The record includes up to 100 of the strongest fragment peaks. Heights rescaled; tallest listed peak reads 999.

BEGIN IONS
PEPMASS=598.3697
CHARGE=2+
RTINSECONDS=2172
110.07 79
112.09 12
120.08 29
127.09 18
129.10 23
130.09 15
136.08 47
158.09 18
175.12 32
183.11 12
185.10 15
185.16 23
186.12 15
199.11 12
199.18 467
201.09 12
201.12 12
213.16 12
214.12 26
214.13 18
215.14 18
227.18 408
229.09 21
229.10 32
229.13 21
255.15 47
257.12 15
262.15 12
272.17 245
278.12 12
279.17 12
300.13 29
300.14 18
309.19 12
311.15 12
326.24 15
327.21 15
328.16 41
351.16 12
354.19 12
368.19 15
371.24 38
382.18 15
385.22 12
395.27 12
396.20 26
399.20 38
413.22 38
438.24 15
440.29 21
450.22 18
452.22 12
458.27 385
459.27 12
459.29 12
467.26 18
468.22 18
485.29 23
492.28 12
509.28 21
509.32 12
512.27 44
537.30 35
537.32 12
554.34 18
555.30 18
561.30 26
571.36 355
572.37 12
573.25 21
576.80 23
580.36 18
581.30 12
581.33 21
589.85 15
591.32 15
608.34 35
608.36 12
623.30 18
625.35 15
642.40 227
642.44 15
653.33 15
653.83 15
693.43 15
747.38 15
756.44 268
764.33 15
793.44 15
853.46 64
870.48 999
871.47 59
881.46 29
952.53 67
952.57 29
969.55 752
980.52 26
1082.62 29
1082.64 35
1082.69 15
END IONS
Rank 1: LLVNNAISVPR
Assignment confidence: almost certain, 99%
Calculated mass: 1194.7085 Da; Precursor error: +13.7 ppm; Explained intensity: 79%; Backbone bonds with an ion: 10 of 10; Neutral mass: 1194.725 Da
Fragment annotation: y8 870.48 | y9 969.55 | a2 199.18 | b2 227.18 | y4 458.27 | y5 571.36 | y7 756.44 | y2 272.17 | y6 642.40 | y9-NH3 952.53 | y8-NH3 853.46 | y2-NH3 255.15 | internal-VNN 328.16 | y3 371.24 | internal-VNNA 399.20 | internal-NNAI 413.22 | b5-NH3 537.30 | b6-NH3 608.34 | y10 1082.64 | y1 175.12 | internal-VN 214.12 | internal-LV-CO 185.16 | y9^2 485.29 | b4 440.29 | y1-NH3 158.09 | b5 554.34 | internal-VN-CO 186.12 | b3 326.24 | internal-LVN 327.21 | precursor-NH3^2 589.85 | imm(R-NH3) 112.09 | internal-LV 213.16

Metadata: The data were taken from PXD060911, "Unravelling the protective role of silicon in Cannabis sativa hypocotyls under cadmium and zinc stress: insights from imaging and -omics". Sampled organism(s): Cannabis sativa. Conditions of this sample: material: hypocotyl; treatment: cadmium + silicon. For digestion, trypsin was used. The instrument was TripleTOF 6600, and the fragmentation method was CID.